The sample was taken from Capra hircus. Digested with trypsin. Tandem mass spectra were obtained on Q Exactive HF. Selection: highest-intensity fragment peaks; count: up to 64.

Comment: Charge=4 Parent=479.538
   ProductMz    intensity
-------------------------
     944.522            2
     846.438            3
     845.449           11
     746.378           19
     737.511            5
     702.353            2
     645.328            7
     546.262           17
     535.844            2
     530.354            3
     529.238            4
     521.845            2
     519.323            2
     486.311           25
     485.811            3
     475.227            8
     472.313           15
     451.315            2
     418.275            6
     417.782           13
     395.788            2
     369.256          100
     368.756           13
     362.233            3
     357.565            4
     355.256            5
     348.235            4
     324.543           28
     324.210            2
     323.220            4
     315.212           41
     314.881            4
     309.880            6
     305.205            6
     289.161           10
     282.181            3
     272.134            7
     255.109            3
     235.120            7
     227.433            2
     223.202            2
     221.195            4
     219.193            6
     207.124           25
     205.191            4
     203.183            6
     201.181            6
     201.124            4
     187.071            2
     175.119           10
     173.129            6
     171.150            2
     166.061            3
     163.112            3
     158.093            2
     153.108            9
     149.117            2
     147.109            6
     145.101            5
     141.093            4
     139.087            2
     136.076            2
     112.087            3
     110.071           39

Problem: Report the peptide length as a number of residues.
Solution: Residue count: 12.

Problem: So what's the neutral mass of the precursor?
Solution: 1914.123 Da, the result of (m/z minus 1.00728) times 4.

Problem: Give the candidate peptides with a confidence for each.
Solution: [+304.2054]-K[+304.2054]PHVVTVAGENR (high)

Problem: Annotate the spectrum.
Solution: 110.071 = imm H | 112.087 = imm R-NH3 | 158.093 = y1-NH3+ | 173.129 = int. VT-CO | 175.119 = y1+ | 187.071 = int. GE | 201.124 = int. VT | 207.124 = int. PH-CO | 235.120 = int. PH | 272.134 = y2-NH3+ | 289.161 = y2+ | 324.543 = b3+++ | 357.565 = b4+++ | 369.256 = b1++ | 417.782 = b2++ | 475.227 = y4+ | 486.311 = b3++ | 529.238 = y5-NH3+ | 535.844 = b4++ | 546.262 = y5+ | 645.328 = y6+ | 737.511 = b1+ | 746.378 = y7+ | 845.449 = y8+ | 944.522 = y9+